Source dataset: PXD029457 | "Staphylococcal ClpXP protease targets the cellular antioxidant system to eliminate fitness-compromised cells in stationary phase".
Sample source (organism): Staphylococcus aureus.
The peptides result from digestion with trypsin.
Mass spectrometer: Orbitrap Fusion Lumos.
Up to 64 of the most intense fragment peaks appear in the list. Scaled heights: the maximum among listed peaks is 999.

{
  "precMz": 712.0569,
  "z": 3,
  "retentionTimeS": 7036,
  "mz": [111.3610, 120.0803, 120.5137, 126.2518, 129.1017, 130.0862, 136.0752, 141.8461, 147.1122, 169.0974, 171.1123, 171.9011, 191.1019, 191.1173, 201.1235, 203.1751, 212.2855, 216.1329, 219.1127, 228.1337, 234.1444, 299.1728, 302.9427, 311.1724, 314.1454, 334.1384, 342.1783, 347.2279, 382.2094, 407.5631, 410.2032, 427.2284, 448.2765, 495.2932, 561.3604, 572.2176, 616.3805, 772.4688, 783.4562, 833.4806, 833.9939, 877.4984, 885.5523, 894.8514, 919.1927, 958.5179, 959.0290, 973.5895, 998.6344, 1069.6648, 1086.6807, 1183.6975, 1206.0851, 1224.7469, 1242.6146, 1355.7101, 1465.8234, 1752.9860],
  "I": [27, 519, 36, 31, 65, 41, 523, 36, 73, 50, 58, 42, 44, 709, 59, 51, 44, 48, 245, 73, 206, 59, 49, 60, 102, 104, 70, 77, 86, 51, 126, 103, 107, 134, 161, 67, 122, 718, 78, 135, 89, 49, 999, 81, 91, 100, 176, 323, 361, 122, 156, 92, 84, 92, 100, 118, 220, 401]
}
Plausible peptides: {"AFYSTVQNHLGELILTISK": "99%"}
Intensity explained: 48% | Cleavages seen: 11 of 18 | Residues the ladder does not order: A1-F2, T5-V6, Q7-H9, G11-I14
Explained peaks: 120.0803 F immonium, 129.1017 y1-18, 130.0862 y1-17, 136.0752 Y immonium, 147.1122 y1, 171.1123 int(LG), 191.1173 a2, 201.1235 int(TV), 216.1329 y2-18, 219.1127 b2, 228.1337 int(VQ), 234.1444 y2, 342.1783 int(VQN), 347.2279 y3, 448.2765 y4, 561.3604 y5, 833.4806 y15(2+), 958.5179 y17(2+), 973.5895 y9, 1086.6807 y10, 1465.8234 y13, 1752.9860 y16